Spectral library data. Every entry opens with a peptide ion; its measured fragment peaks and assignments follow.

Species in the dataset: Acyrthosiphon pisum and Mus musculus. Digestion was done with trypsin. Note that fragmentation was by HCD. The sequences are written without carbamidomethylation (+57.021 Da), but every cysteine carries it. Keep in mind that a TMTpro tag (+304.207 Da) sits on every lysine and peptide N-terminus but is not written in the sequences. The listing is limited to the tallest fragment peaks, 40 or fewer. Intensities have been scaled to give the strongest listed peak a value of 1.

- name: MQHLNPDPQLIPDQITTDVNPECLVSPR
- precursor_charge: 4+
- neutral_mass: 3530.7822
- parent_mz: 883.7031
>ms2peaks
110.071=0.10 [imm(H)]
175.119=0.08 [y1]
185.092=0.08 [int(SP)]
213.087=0.15 [int(PD)]
226.119=0.17 [int(PQ)]
230.114=0.11
272.172=0.15 [y2]
339.203=0.19 [int(PQL)]
341.146=0.56 [int(DPQ)]
351.190=0.11 [b3(2+)]
359.204=0.31 [y3]
426.236=0.08
438.199=0.08 [int(PDPQ)]
452.288=0.08 [int(PQLI)]
454.231=0.16 [int(DPQL)]
458.273=0.09 [y4]
464.754=0.29 [b5(2+)]
479.246=0.09 [y8(2+)]
537.268=0.07
551.284=0.09 [int(PDPQL)]
564.315=0.11 [b2]
570.794=0.52 [b7(2+)]
619.321=0.08 [b8(2+)]
627.835=0.08
669.353=0.17
674.839=0.07 [b9-NH3(2+)]
683.350=0.98 [b9(2+)]
701.374=0.15 [b3]
725.895=0.22
731.387=0.22 [y6]
739.892=1.00 [b10(2+)]
771.354=0.10
782.438=0.07
796.434=0.55 [b11(2+)]
814.458=0.16 [b4]
928.501=0.32 [b5]
957.484=0.54 [y8]
1071.527=0.26 [y9]
1140.581=0.21 [b7]
1170.596=0.08 [y10]
Match probability: 0.99

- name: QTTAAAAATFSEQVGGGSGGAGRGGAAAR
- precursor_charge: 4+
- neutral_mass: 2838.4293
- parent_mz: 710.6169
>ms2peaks
120.081=0.26 [imm(F)]
143.081=0.09 [int(AA)]
175.119=0.22 [y1]
221.128=0.08
300.177=0.18
309.182=0.17
344.701=0.53
353.706=0.29
389.225=0.74
424.744=0.58
433.273=0.10 [b1]
460.262=0.29
502.273=0.09 [y6]
537.299=0.12
546.304=0.08
551.279=0.16 [y14(2+)]
579.790=1.00 [y15(2+)]
617.358=0.14 [b3-H2O]
629.324=0.47 [y16(2+)]
635.368=0.17 [b3]
684.842=0.13 [y17-NH3(2+)]
693.354=0.46 [y17(2+)]
706.406=0.50 [b4]
757.875=0.35 [y18(2+)]
777.443=0.51 [b5]
792.882=0.09 [y19-NH3(2+)]
801.390=0.88 [y19(2+)]
848.480=0.43 [b6]
874.925=0.50 [y20(2+)]
919.518=0.27 [b7]
925.449=0.47 [y21(2+)]
951.963=0.11 [y22-H2O(2+)]
960.967=0.33 [y22(2+)]
987.481=0.08 [y23-H2O(2+)]
990.554=0.16 [b8]
996.486=0.16 [y23(2+)]
996.988=0.22 [y23(2+) M+1]
1032.506=0.11
1073.592=0.10 [b9-H2O]
1141.546=0.20 [y15-NH3]
Match probability: 0.99